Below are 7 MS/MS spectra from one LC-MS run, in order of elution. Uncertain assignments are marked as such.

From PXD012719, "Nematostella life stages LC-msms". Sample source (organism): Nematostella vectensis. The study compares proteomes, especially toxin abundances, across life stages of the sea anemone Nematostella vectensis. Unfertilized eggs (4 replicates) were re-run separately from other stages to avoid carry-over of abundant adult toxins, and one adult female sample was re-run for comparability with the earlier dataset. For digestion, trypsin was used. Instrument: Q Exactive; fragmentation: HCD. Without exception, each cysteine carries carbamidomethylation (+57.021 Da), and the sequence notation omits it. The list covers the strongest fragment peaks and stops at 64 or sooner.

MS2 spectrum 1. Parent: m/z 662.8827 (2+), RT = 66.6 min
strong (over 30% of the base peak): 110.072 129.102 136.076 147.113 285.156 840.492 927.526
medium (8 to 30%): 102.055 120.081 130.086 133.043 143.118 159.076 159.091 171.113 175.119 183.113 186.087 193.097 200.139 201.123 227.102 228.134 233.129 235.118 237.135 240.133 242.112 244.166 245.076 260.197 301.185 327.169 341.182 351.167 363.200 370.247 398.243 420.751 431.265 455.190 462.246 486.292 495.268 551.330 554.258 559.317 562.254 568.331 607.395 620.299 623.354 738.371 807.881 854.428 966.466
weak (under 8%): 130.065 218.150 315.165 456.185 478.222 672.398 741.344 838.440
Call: VANLSPAIQNVAK
Posterior probability: 99%
Other candidates: none found
Peptide ends: one end was not made by the enzyme
Marked peaks:
ion	m/z
y1	147.113
y2	218.150
y4	431.265
y5	559.317
y6	672.398
y8	840.492
y8 2+	420.751
y9	927.526
b2	171.113
b3	285.156
b4	398.243
y1-H2O	129.102
y1-NH3	130.086
y2-H2O	200.139
y2-NH3	201.123
a2	143.118
a4	370.247
internal NLS	315.165
internal PAIQNV	623.354

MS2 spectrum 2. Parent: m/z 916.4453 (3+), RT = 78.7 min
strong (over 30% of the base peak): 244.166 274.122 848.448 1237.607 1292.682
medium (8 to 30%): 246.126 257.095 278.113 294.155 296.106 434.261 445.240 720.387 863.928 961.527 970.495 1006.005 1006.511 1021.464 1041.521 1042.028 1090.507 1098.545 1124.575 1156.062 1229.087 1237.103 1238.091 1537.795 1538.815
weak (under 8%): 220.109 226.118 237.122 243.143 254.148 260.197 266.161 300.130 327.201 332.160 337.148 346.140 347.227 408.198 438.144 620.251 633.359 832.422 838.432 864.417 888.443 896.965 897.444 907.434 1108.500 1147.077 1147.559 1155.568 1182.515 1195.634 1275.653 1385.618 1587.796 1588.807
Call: LCYNNAAFEENKPAYIQSAQSSIK picked at isotope +1
Posterior probability: 98%
Other candidates: none found
Marked peaks:
ion	m/z
y2	260.197
y3	347.227
y4	434.261
y6	633.359
y7	720.387
y8	848.448
y9	961.527
y10	1124.575
y11	1195.634
y12	1292.682
y15 2+	832.422
y16 2+	896.965
y17 2+	970.495
y18 2+	1006.005
y19 2+	1041.521
y20 2+	1098.545
y21 2+	1155.568
y22 2+	1237.103
b2	274.122
y12-NH3	1275.653
y16-NH3 2+	888.443
y21-NH3 2+	1147.077
a2	246.126
internal NK	243.143
internal YN	278.113
internal NNA	300.130
internal PAY	332.160
internal CYN	438.144
y18 2+ iso1	1006.511
y19 2+ iso1	1042.028
y21 2+ iso1	1156.062
y22 2+ iso1	1237.607

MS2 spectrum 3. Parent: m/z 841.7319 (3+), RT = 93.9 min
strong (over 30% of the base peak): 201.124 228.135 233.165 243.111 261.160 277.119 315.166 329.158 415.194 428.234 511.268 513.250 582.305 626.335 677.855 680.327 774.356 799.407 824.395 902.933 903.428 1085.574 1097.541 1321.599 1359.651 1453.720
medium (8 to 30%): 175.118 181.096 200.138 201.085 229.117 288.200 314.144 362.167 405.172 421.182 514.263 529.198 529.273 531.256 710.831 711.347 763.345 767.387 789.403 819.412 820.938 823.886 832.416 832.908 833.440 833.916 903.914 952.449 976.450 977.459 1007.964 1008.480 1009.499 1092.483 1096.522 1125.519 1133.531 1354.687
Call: VDFEQVSAVGMPHNQTFTINCK picked at isotope +1
Posterior probability: 85%
Other candidates: none found
Marked peaks:
ion	m/z
y3	421.182
y9	1125.519
y11	1359.651
y11 2+	680.327
y13 2+	774.356
y14 2+	823.886
y16 2+	902.933
y17 2+	952.449
b3	362.167
y18-NH3 2+	1007.964
y16 2+ iso1	903.428

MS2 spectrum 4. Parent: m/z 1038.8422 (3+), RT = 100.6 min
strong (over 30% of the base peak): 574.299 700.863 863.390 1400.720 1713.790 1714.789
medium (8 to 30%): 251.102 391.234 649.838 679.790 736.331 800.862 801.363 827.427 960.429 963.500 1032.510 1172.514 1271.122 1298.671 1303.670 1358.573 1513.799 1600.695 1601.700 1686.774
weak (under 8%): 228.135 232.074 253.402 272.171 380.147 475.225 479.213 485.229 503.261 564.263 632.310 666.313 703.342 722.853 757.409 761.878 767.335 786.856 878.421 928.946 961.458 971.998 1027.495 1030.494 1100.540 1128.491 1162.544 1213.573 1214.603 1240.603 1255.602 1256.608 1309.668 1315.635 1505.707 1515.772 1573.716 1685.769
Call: ACPRPGFSSPDGELELPPDKFIEPSGWK picked at isotope +1
Posterior probability: 90%
Other candidates: none found
Marked peaks:
ion	m/z
y5	574.299
y6	703.342
y8	963.500
y11	1303.670
y12	1400.720
y12 2+	700.863
y13	1513.799
y13 2+	757.409
b2	232.074
b4	485.229
b9	960.429
b11	1172.514
b13	1358.573
b13 2+	679.790
b14 2+	736.331
b15	1600.695
b15 2+	800.862
b16	1713.790
b5-H2O	564.263
p-H2O 3+	1032.510
b15 2+ iso1	801.363
b15 iso1	1601.700
b16 iso1	1714.789

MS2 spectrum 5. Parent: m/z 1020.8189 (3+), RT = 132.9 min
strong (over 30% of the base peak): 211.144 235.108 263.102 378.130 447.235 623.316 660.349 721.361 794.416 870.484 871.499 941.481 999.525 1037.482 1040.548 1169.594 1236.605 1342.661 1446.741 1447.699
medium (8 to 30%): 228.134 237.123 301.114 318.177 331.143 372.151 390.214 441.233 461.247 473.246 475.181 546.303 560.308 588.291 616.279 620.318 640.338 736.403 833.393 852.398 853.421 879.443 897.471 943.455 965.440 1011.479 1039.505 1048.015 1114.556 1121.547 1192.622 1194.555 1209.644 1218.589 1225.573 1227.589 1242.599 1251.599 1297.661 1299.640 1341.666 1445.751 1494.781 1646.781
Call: DFDPITEFPIHTAEFGQDEPINVGWGK picked at isotope +1
Posterior probability: 99%
Other candidates: none found
Marked peaks:
ion	m/z
y3	390.214
y4	447.235
y5	546.303
y6	660.349
y8	870.484
y9	999.525
y10	1114.556
y11	1242.599
y12	1299.640
y15	1646.781
y19 2+	1048.015
y20 2+	1121.547
y22 2+	1236.605
y24 2+	1341.666
b2	263.102
b3	378.130
b4	475.181
y11-NH3	1225.573
y19-NH3 2+	1039.505
y22-H2O 2+	1227.589
a2	235.108
internal PI	211.144
internal IN	228.134
internal GQD	301.114
internal PITE	441.233

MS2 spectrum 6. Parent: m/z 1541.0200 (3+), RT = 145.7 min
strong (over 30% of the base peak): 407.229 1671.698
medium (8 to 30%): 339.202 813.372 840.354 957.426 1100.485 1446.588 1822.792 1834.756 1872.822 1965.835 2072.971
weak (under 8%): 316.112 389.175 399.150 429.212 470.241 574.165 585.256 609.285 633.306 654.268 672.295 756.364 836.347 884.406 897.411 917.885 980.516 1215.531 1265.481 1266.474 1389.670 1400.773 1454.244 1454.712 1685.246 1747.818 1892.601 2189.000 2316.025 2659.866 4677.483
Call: SVDEATSWVFDNM[Oxidation]HLPDINEPLQMYPETEDSEAGFSDPYK picked at isotope +1
Posterior probability: 55%
Other candidates: SVDEATSWVFDNMHLPDINEPLQM[Oxidation]YPETEDSEAGFSDPYK picked at isotope +1 (15%); SVDEATSWVFDNMHLP[Oxidation]DINEPLQMYPETEDSEAGFSDPYK picked at isotope +1 (5%); SVDEATSWVFDNMHLPDINEP[Oxidation]LQMYPETEDSEAGFSDPYK picked at isotope +1 (5%)
The site of the modification is ambiguous.
Marked peaks (best match):
ion	m/z
y3	407.229
y5	609.285
y6	756.364
y7	813.372
y8	884.406
y10	1100.485
y11	1215.531
y15	1671.698
y15 2+	836.347
y16	1834.756
y16 2+	917.885
y17	1965.835
y32 2+	1872.822
b6-H2O	585.256
b7-H2O	672.295
b9-H2O	957.426
internal DEA	316.112
internal PLQ	339.202
internal PLQM	470.241
internal PLQMY	633.306

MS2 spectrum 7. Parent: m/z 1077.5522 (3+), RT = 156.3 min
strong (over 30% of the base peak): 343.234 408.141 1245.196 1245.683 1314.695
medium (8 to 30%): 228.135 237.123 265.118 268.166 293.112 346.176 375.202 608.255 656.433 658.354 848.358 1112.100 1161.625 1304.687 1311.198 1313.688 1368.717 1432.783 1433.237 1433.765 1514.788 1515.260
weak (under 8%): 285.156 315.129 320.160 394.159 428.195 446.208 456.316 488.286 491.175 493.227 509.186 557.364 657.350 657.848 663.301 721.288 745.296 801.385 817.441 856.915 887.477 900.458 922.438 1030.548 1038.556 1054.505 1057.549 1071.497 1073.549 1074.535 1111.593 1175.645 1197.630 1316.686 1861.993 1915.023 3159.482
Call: VTYEDMPAVFTIEDAIKEGSLFDVTLPVK picked at isotope +3
Posterior probability: 90%
Other candidates: none found
Marked peaks:
ion	m/z
y3	343.234
y4	456.316
y5	557.364
y6	656.433
y11	1175.645
y12	1304.687
y13	1432.783
y20 2+	1111.593
y23 2+	1245.196
b4	493.227
b5	608.255
b3-H2O	346.176
b6-H2O	721.288
internal PAV	268.166
internal TYE	394.159
internal YED	408.141
internal TYED	509.186
y20 2+ iso1	1112.100